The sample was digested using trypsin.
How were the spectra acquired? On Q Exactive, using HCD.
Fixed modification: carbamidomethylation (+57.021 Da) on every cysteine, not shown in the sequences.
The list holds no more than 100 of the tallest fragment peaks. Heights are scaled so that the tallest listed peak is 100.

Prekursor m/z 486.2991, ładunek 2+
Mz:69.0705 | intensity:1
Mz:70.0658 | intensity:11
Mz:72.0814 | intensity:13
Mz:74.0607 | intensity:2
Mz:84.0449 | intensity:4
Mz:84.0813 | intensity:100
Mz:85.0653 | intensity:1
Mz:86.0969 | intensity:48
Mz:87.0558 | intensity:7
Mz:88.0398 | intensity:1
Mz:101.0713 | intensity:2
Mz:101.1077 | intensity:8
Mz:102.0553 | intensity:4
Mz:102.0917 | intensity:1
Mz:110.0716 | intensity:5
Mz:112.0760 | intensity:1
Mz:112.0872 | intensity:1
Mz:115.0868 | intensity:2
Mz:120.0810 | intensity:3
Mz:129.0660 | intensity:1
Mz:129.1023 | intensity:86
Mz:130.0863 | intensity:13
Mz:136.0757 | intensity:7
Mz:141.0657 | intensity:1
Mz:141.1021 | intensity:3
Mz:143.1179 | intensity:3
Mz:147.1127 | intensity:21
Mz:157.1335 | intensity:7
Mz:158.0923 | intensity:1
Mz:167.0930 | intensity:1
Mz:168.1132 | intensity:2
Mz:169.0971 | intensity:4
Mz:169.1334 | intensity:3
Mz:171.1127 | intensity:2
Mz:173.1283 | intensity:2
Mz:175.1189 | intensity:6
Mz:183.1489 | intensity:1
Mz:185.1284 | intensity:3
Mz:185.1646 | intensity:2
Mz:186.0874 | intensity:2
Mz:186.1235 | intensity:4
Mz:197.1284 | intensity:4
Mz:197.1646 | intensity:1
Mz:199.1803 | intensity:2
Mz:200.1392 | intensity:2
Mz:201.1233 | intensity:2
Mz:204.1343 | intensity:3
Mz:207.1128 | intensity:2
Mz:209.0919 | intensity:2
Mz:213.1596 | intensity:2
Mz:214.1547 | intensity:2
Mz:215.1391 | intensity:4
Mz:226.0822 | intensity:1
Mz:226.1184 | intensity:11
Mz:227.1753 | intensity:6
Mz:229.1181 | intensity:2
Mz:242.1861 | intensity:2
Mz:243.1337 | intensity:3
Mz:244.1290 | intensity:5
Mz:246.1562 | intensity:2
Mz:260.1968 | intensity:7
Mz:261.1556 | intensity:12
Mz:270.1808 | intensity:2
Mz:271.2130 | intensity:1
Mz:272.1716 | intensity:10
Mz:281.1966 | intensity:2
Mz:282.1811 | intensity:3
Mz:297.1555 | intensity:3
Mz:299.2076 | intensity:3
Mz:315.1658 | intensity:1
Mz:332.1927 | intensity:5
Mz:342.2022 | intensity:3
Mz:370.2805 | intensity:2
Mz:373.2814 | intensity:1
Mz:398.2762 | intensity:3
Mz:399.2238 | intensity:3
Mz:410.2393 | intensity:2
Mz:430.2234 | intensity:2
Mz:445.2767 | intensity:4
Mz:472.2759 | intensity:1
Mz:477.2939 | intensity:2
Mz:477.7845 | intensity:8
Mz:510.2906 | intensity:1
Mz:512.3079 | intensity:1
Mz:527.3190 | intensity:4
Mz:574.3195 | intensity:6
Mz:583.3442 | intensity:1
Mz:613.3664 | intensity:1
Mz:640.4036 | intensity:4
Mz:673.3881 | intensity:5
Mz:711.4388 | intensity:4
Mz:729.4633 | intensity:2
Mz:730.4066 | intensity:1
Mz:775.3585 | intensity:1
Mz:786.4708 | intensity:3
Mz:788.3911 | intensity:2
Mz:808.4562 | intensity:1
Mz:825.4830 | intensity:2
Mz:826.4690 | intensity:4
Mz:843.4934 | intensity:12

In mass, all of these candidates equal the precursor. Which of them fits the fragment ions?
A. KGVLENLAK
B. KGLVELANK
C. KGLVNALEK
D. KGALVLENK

Final answer: B, KGLVELANK.

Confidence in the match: 0.99
Peak labels:
ion	m/z
Imm-V	72.0814
Imm-E-H2O	84.0449
Imm-K-NH3	84.0813
Imm-L/I	86.0969
Imm-N	87.0558
a1	101.1077
Imm-E	102.0553
y1-H2O	129.1023
y1-NH3	130.0863
y1	147.1127
b2-H2O	168.1132
b2-NH3	169.0971
b2	186.1235
y2-NH3	244.1290
y2	261.1556
int(GLV)	270.1808
a3	271.2130
b3-H2O	281.1966
b3-NH3	282.1811
b3	299.2076
y3-NH3	315.1658
y3	332.1927
int(LVE)	342.2022
a4	370.2805
b4	398.2762
int(GLVE)	399.2238
y4	445.2767
precursor-H2O++	477.2939
precursor-NH3++	477.7845
b5-NH3	510.2906
b5	527.3190
y5	574.3195
b6	640.4036
y6	673.3881
b7	711.4388
y7	786.4708
b8-NH3	808.4562
b8	825.4830
y8-NH3	826.4690
y8	843.4934